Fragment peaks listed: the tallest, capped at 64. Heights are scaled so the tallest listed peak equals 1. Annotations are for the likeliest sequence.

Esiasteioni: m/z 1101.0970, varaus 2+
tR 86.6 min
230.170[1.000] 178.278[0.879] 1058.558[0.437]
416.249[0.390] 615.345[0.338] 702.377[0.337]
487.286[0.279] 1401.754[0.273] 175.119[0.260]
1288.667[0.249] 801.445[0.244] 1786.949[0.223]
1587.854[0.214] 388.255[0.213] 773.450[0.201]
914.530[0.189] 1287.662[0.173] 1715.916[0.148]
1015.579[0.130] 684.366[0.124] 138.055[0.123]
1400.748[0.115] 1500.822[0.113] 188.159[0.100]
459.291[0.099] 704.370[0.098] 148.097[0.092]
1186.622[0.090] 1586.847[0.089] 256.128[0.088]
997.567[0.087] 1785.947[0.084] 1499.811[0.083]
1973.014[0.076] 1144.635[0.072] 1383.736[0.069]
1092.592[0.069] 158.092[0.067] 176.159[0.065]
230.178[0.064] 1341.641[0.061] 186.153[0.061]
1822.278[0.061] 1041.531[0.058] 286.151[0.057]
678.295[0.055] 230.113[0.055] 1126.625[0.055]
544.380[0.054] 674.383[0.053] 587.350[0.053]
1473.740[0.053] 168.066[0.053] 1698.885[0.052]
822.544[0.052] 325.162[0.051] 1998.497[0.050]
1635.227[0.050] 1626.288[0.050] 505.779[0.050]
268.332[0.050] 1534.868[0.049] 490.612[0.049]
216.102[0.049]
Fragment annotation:
| m/z | ion |
|---|---|
| 158.092 | y1-NH3 |
| 175.119 | y1 |
| 230.113 | internal-TQ |
| 230.170 | intact tag |
| 256.128 | internal-PAS |
| 286.151 | y2-NH3 |
| 388.255 | a1 |
| 416.249 | b1 |
| 459.291 | a2 |
| 487.286 | b2 |
| 587.350 | a3 |
| 615.345 | b3 |
| 674.383 | a4 |
| 684.366 | b4-H2O |
| 702.377 | b4 |
| 704.370 | y7 |
| 773.450 | a5 |
| 801.445 | b5 |
| 914.530 | b6 |
| 997.567 | b7-H2O |
| 1015.579 | b7 |
| 1041.531 | y11-NH3 |
| 1058.558 | y11 |
| 1092.592 | precursor-NH3^2 |
| 1186.622 | y12 |
| 1287.662 | y13 |
| 1288.667 | y13+i |
| 1400.748 | y14 |
| 1499.811 | y15 |
| 1500.822 | y15+i |
| 1586.847 | y16 |
| 1785.947 | y18 |
Candidate peptides: {"[TMT6plex]-WAQSVLTQPASVSGSLGQR": 0.99}
Molecular formula: C93[13C]4H158N27[15N]O30 | Share of listed intensity explained: 63% | Bonds covered: 10 of 18 | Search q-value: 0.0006 | Neutral mass: 2200.179 Da

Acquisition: Species listed for the study: Canis lupus familiaris and Angiostrongylus vasorum. Sample conditions: material: serum; health: healthy; tmt channels: Angiostrongylus vasorum ESP-treated and PBS control, 5 dogs each; extract: post-polymer N-terminal peptides (TAILS). Enzyme used for proteolysis: trypsin. Setup: Orbitrap Fusion Lumos, HCD.